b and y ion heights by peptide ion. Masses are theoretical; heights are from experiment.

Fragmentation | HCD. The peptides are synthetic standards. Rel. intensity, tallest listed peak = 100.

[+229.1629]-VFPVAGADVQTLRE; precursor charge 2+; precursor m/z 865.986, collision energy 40
304.162	4	y2
329.239	100	b1
417.246	6	y3
476.307	47	b2
518.293	5	y4
530.275	5	y10²⁺
573.360	4	b3
628.336	2	y12²⁺
646.352	5	y5
672.428	16	b4
743.465	6	b5
745.420	55	y6
800.487	5	b6
860.447	5	y7
871.524	3	b7
931.484	2	y8
986.551	16	b8
988.506	7	y9
1059.543	11	y10
1085.619	2	b9
1158.611	6	y11
1213.678	2	b10
1255.664	27	y12
1402.733	10	y13

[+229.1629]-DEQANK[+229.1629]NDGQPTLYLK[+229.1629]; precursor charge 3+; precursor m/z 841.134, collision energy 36
345.197	15	b1
376.276	53	y1
474.240	11	b2
482.307	4	y6²⁺
489.360	28	y2
572.822	8	b6²⁺
602.298	13	b3
629.843	11	b7²⁺
652.423	29	y3
673.335	7	b4
687.357	100	b8²⁺
715.867	13	b9²⁺
779.897	57	b10²⁺
828.423	5	b11²⁺
866.555	7	y5
878.947	12	b12²⁺
925.033	3	y12²⁺
935.489	13	b13²⁺
960.551	6	y13²⁺
963.608	52	y6
1017.021	7	b14²⁺
1073.563	5	b15²⁺
1089.102	4	y15²⁺
1148.688	37	y8
1263.715	4	y9
1373.706	6	b8
1377.758	4	y10
1558.786	4	b10

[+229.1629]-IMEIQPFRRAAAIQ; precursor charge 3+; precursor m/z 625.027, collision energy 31
147.076	68	y1
260.160	13	y2
331.198	3	y3
343.254	17	b1
474.295	6	b2
515.301	13	y9²⁺
603.337	84	b3
622.855	7	b8²⁺
635.873	100	y11²⁺
700.394	6	y12²⁺
700.905	6	b9²⁺
716.421	22	b4
765.914	22	y13²⁺
807.461	5	b12²⁺
844.480	11	b5

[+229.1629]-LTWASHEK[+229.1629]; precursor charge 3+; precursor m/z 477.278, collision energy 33
321.692	65	y3²⁺
343.254	10	b1
365.208	22	y4²⁺
376.276	52	y1
400.727	5	y5²⁺
444.302	24	b2
463.258	9	b6²⁺
493.766	2	y6²⁺
505.318	100	y2
527.780	8	b7²⁺
544.290	3	y7²⁺
630.381	29	b3
642.377	19	y3
701.418	38	b4
729.409	13	y4
788.450	39	b5
800.446	4	y5

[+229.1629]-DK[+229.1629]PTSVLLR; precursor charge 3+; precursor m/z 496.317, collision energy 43
175.119	99	y1
288.203	7	y2
345.197	50	b1
351.731	18	b2²⁺
400.258	3	b3²⁺
401.287	5	y3
450.781	17	b4²⁺
494.297	100	b5²⁺
500.355	4	y4
543.832	61	b6²⁺
571.877	35	y8²⁺
587.388	12	y5
600.374	16	b7²⁺
688.435	8	y6
702.455	2	b2
785.488	35	y7

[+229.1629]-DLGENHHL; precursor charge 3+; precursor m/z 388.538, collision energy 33
132.102	12	y1
203.614	2	y3²⁺
260.635	3	y4²⁺
269.161	27	y2
345.197	100	b1
406.220	5	y3
458.281	32	b2
515.303	46	b3
520.263	6	y4
644.345	8	b4
706.327	3	y6
758.388	9	b5
895.447	4	b6

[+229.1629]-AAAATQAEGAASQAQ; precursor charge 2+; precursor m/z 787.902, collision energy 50
147.076	28	y1
218.114	12	y2
301.207	40	b1
372.244	57	b2
443.282	100	b3
514.319	94	b4
615.366	38	b5
743.425	25	b6
814.462	9	b7
943.505	3	b8
1000.526	2	b9

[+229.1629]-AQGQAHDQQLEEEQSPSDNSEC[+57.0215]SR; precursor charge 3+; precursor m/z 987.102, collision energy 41
175.119	11	y1
262.151	6	y2
301.207	12	b1
411.725	29	b6²⁺
422.182	19	y3
429.266	14	b2
469.238	100	b7²⁺
486.287	12	b3
526.209	3	y9²⁺
533.267	75	b8²⁺
551.224	4	y4
597.297	71	b9²⁺
614.346	61	b4
638.256	11	y5
653.839	13	b10²⁺
685.383	71	b5
718.360	12	b11²⁺
752.299	50	y6
782.881	6	b12²⁺
822.442	16	b6
847.403	4	b13²⁺
867.326	5	y7
911.432	1	b14²⁺
937.469	19	b7
954.358	7	y8
1051.411	37	y9
1065.527	6	b8
1138.443	15	y10
1193.586	3	b9
1266.501	5	y11
1395.544	6	y12
1524.587	4	y13
1653.629	2	y14

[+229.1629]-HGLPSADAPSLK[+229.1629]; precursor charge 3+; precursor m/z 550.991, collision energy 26
269.171	1	b3²⁺
317.697	2	b4²⁺
337.226	99	y4²⁺
361.213	7	b5²⁺
367.229	3	b1
372.744	8	y5²⁺
376.276	22	y1
396.732	5	b6²⁺
424.251	2	b2
454.245	100	b7²⁺
489.360	17	y2
489.764	41	b8²⁺
537.335	47	b3
557.819	7	y9²⁺
576.392	30	y3
581.806	3	b10²⁺
673.445	97	y4
721.419	3	b5
744.482	5	y5
792.457	4	b6
859.509	6	y6
907.484	19	b7
978.521	47	b8

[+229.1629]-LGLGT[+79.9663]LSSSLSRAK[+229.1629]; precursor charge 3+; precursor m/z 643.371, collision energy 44
302.211	5	y3²⁺
343.254	73	b1
345.727	8	y4²⁺
376.276	100	y1
400.276	63	b2
402.269	9	y5²⁺
445.785	10	y6²⁺
447.313	78	y2
489.301	12	y7²⁺
513.360	48	b3
532.817	19	y8²⁺
570.381	33	b4
589.359	41	y9²⁺
690.446	6	y4
803.530	5	y5
977.594	11	y7
1064.626	22	y8

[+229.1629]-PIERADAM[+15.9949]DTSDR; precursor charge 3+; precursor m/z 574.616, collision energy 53
175.119	100	y1
290.146	11	y2
327.223	3	b1
363.229	9	b4²⁺
377.178	26	y3
440.307	29	b2
456.261	22	b6²⁺
478.226	34	y4
491.780	3	b7²⁺
569.350	16	b3
593.253	7	y5

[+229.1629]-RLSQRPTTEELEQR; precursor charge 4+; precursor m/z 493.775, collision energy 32
175.119	26	y1
193.639	8	b1²⁺
250.181	1	b2²⁺
273.156	6	y4²⁺
290.854	6	b5³⁺
293.697	1	b3²⁺
303.178	100	y2
356.887	2	b7³⁺
357.727	2	b4²⁺
390.570	4	b8³⁺
432.220	35	y3
433.584	26	b9³⁺
435.777	6	b5²⁺
476.598	72	b10³⁺
514.293	40	b11³⁺
545.304	32	y4
551.772	1	y9²⁺
557.307	94	b12³⁺
599.993	10	b13³⁺
629.823	1	y10²⁺
649.873	6	b9²⁺
674.347	18	y5
714.394	37	b10²⁺
737.368	3	y12²⁺
770.936	15	b11²⁺
793.910	3	y13²⁺
803.389	7	y6
835.457	9	b12²⁺
904.437	3	y7

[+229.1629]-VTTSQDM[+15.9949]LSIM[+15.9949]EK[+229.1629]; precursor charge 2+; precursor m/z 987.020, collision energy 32
329.239	94	b1
376.276	69	y1
430.286	44	b2
505.318	38	y2
531.334	38	b3
618.366	25	b4
652.354	25	y3
746.425	25	b5
765.438	12	y4
852.470	25	y5
861.452	100	b6
965.554	12	y6
1008.487	12	b7
1112.589	6	y7
1121.571	12	b8
1208.603	12	b9
1321.687	6	b10

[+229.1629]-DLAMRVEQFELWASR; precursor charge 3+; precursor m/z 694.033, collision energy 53
175.119	75	y1
262.151	15	y2
333.188	14	y3
345.197	100	b1
408.734	10	b5²⁺
458.281	57	b2
519.267	9	y4
522.789	11	b7²⁺
529.318	69	b3
586.818	8	b8²⁺
632.352	12	y5
660.359	16	b4
710.870	6	y11²⁺
724.874	4	b10²⁺
761.394	4	y6
908.462	2	y7
1036.521	1	y8
1044.571	1	b7
1165.564	2	y9
1172.630	1	b8
1264.632	2	y10